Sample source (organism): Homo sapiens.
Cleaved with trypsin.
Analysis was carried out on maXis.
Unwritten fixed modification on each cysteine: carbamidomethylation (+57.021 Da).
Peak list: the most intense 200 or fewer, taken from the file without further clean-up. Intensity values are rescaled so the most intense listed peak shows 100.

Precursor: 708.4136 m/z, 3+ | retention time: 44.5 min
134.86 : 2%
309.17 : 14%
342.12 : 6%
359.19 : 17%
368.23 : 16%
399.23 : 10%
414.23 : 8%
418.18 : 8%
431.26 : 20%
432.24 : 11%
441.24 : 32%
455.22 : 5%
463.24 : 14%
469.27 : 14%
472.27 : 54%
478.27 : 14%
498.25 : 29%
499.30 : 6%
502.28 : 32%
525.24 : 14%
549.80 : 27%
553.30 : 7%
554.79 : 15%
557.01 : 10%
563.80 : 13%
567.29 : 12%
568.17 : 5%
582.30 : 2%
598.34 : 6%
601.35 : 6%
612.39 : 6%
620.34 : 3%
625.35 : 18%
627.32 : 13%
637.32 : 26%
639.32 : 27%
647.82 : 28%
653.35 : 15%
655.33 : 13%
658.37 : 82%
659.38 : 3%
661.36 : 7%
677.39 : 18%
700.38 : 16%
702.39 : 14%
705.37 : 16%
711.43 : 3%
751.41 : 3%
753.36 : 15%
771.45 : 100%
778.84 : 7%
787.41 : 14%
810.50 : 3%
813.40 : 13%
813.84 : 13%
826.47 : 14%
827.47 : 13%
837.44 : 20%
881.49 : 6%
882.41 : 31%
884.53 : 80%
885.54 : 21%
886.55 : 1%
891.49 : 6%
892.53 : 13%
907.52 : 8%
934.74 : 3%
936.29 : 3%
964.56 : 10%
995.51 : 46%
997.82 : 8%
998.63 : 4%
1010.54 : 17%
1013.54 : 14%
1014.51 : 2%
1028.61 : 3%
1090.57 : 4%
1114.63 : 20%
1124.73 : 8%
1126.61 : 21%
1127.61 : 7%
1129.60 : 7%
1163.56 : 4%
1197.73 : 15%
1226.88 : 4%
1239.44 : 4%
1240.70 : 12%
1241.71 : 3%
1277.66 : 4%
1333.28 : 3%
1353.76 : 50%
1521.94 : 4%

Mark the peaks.
- y4, 502.28
- y6, 658.37
- y7, 771.45
- y8, 884.53
- y11, 1197.73
- y15++, 826.47
- b3, 359.19
- b4, 472.27
- b7, 813.40
- b10, 1126.61
- b10++, 563.80
- b11++, 620.34
- y13-H2O++, 711.43
- b9-H2O, 995.51
- b9-H2O++, 498.25
- b10-H2O++, 554.79
- precursor-H2O+++, 702.39
- internal PDEISI, 655.33
- y8 iso1, 885.54
- y8 iso2, 886.55
- b10 iso1, 1127.61

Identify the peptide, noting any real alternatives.
TKEIPDEISILLLGVAHFK (high, 90%)

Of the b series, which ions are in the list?
b3, b4, b7, b10 and b11.